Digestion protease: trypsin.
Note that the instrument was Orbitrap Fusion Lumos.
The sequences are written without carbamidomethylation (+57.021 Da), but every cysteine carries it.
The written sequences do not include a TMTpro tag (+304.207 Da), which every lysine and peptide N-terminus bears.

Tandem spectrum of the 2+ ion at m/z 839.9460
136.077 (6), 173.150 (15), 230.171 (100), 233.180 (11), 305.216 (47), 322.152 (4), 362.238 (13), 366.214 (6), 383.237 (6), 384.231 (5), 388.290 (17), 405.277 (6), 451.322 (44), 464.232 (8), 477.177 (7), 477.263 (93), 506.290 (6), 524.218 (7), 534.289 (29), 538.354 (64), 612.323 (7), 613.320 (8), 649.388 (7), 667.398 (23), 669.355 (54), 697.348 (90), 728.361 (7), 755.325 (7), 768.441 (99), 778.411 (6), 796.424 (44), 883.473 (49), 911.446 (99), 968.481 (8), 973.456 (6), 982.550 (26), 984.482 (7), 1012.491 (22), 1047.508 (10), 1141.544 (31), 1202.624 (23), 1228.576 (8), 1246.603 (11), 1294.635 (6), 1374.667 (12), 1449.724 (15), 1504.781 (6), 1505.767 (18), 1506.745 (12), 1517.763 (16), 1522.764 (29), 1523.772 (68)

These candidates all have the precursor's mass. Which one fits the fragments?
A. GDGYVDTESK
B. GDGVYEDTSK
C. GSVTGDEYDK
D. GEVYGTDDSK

Choice A (GDGYVDTESK). The number of matched b and y ions is 16 for A, 10 for B, 4 for C and 5 for D.

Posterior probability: 99%
Assigned peaks:
ion	m/z
y1	451.322
y2	538.354
y3	667.398
y4	768.441
y5	883.473
y6	982.550
y8	1202.624
b1	362.238
b2	477.263
b3	534.289
b4	697.348
b5	796.424
b6	911.446
b7	1012.491
b8	1141.544
b9	1228.576
y3-H2O	649.388
b5-H2O	778.411
a3	506.290
a4	669.355
imm. Y	136.077
tag ion	305.216